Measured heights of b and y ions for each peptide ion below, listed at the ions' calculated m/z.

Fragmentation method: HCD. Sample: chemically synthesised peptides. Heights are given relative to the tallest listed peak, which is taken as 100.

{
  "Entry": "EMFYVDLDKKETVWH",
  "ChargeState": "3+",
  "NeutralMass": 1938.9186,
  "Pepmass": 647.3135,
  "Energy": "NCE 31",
  "masses": [156.0768, 685.3591, 766.8908, 635.8250, 840.4250, 342.1561, 261.0904, 578.3115, 464.2560, 799.4097, 671.3148, 521.7695, 408.1588, 542.2722, 1042.5316, 1270.6426, 441.2245, 1155.6157, 400.2085, 905.9453, 1369.7111],
  "heights": [100, 69, 55, 53, 47, 35, 28, 19, 16, 10, 9, 8, 6, 6, 6, 5, 4, 3, 2, 2, 2],
  "annotation": ["y1", "y11++", "y12++", "y10++", "y13++", "y2", "b2", "y9++", "y7++", "y6", "y5", "y8++", "b3", "y4", "y8", "y10", "y3", "y9", "y6++", "y14++", "y11"]
}

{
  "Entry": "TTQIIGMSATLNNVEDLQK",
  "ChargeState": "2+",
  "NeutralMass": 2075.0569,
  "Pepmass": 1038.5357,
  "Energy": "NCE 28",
  "masses": [444.2453, 1519.7421, 331.1612, 1331.6802, 959.4792, 1173.6110, 632.3250, 1244.6481, 557.3293, 1072.5634, 503.2824, 1632.8262, 745.3913, 845.4363, 1462.7206, 614.3508, 275.1714, 388.2554, 731.3934, 147.1128, 832.4233, 1004.5081, 816.9167, 903.4604, 203.1026, 937.4880, 1444.7465, 1745.9102],
  "heights": [100, 68, 63, 56, 39, 35, 31, 29, 26, 21, 20, 18, 17, 15, 15, 11, 10, 9, 8, 7, 7, 5, 4, 3, 2, 2, 1, 1],
  "annotation": ["b4", "y14", "b3", "y12", "y8", "y10", "y5", "y11", "b5", "y9", "y4", "y15", "b7", "y7", "y13", "b6", "y2", "y3", "y6", "y1", "b8", "b10", "y15++", "b9", "b2", "y17++", "b14", "y16"]
}

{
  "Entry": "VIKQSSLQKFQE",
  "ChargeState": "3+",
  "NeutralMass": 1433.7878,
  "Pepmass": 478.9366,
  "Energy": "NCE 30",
  "masses": [611.8250, 148.0604, 679.3409, 551.2824, 668.3670, 213.1598, 643.3774, 792.4250, 423.1874, 644.3746, 966.4891, 469.3133, 556.3453, 322.1923, 1094.5476, 341.2547, 580.3453, 756.4614, 879.4570, 884.5200],
  "heights": [100, 83, 72, 57, 44, 43, 39, 23, 16, 16, 15, 14, 11, 10, 9, 6, 6, 6, 5, 4],
  "annotation": ["y10++", "y1", "y5", "y4", "y11++", "b2", "b6", "y6", "y3", "b11++", "y8", "b4", "b5", "b6++", "y9", "b3", "b10++", "b7", "y7", "b8"]
}

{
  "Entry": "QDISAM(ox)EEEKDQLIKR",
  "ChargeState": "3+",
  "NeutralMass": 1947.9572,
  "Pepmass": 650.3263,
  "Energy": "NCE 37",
  "masses": [772.4676, 175.1190, 657.4406, 244.0928, 796.9011, 644.3488, 900.5625, 416.2980, 303.2139, 529.3820, 1029.6051, 717.8665, 753.3851, 1158.6477, 450.7849, 515.3062, 1287.6903, 579.8275, 357.1768, 853.4431, 386.7374, 329.2239, 910.9565, 1177.5042, 1434.7257],
  "heights": [100, 97, 90, 69, 57, 53, 48, 47, 46, 42, 42, 40, 30, 27, 25, 21, 21, 20, 19, 10, 6, 4, 4, 2, 1],
  "annotation": ["y6", "y1", "y5", "b2", "y13++", "y10++", "y7", "y3", "y2", "y4", "y8", "y11++", "y12++", "y9", "y7++", "y8++", "y10", "y9++", "b3", "y14++", "y6++", "y5++", "y15++", "b10", "y11"]
}

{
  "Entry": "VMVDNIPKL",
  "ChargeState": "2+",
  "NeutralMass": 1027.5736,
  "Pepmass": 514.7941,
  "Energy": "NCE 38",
  "masses": [357.2496, 231.1162, 260.1969, 798.4720, 699.4036, 584.3766, 470.3337, 929.5125, 132.1019],
  "heights": [100, 24, 19, 14, 9, 5, 4, 4, 2],
  "annotation": ["y3", "b2", "y2", "y7", "y6", "y5", "y4", "y8", "y1"]
}

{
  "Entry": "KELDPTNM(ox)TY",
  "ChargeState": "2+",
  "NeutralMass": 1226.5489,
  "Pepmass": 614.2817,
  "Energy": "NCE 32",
  "masses": [486.2558, 182.0812, 798.3992, 283.1288, 371.2289, 473.2209, 742.3076, 684.3563, 945.4346, 258.1448, 1046.4823, 544.2072, 430.1642, 399.7032],
  "heights": [100, 49, 47, 37, 23, 22, 22, 19, 17, 14, 10, 9, 6, 4],
  "annotation": ["b4", "y1", "b7", "y2", "b3", "b8++", "y6", "b6", "b8", "b2", "b9", "y4", "y3", "b7++"]
}

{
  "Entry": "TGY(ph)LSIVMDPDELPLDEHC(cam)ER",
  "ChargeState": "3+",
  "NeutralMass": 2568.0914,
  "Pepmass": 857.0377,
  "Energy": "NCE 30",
  "masses": [1055.4575, 755.3356, 402.1061, 528.2324, 927.9035, 515.1901, 602.2222, 730.2937, 812.8490, 1168.5415, 814.3746, 845.3206, 878.3693, 1060.4420, 958.4047, 601.2511, 984.4455, 464.1922, 1297.5841, 1509.6638, 175.1190, 649.2957],
  "heights": [100, 47, 46, 23, 17, 14, 14, 14, 13, 11, 10, 10, 8, 8, 7, 6, 6, 5, 5, 5, 4, 4],
  "annotation": ["y8", "y12++", "b3", "y8++", "y15++", "b4", "b5", "y5", "y13++", "y9", "b7", "y6", "y14++", "b9", "y7", "y4", "y16++", "y3", "y10", "y12", "y1", "y10++"]
}

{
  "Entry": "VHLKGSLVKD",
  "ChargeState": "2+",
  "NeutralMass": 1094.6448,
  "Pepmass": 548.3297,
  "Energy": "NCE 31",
  "masses": [237.1346, 262.1397, 834.5196, 498.7955, 859.5247, 350.2187, 481.8109, 735.4512, 746.4407, 618.3457, 361.2082, 478.3136, 368.2292, 417.7634, 622.3671, 535.3351, 561.3243],
  "heights": [100, 80, 79, 75, 69, 46, 42, 30, 30, 19, 8, 6, 5, 4, 4, 3, 2],
  "annotation": ["b2", "y2", "b8", "y9++", "y8", "b3", "b9++", "b7", "y7", "y6", "y3", "b4", "b7++", "b8++", "b6", "b5", "y5"]
}

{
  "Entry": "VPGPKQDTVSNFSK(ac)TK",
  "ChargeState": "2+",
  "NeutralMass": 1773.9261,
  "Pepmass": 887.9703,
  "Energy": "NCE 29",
  "masses": [838.4361, 789.9097, 761.3990, 248.1605, 1168.5845, 505.2980, 1053.5575, 1296.6431, 418.2660, 853.4414, 1578.8123, 823.4308, 652.3665, 479.2976, 147.1128, 197.1284, 712.8726, 722.3832, 922.4993, 1270.6426, 1357.6747, 952.5098, 1123.5742, 1527.7802],
  "heights": [100, 34, 18, 12, 11, 10, 10, 10, 9, 9, 9, 7, 6, 5, 3, 3, 3, 3, 3, 3, 3, 2, 2, 2],
  "annotation": ["y15++", "y14++", "y13++", "y2", "y10", "y4", "y9", "y11", "y3", "y7", "y14", "b8", "y5", "b5", "y1", "b2", "y12++", "b7", "b9", "b12", "b13", "y8", "b11", "b14"]
}

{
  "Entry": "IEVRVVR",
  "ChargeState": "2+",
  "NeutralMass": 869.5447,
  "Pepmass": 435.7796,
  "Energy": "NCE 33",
  "masses": [314.7163, 175.1190, 243.1339, 597.3719, 696.4403, 498.3035, 373.2558, 274.1874, 379.2376],
  "heights": [100, 93, 22, 19, 18, 17, 12, 7, 4],
  "annotation": ["y5++", "y1", "b2", "b5", "b6", "b4", "y3", "y2", "y6++"]
}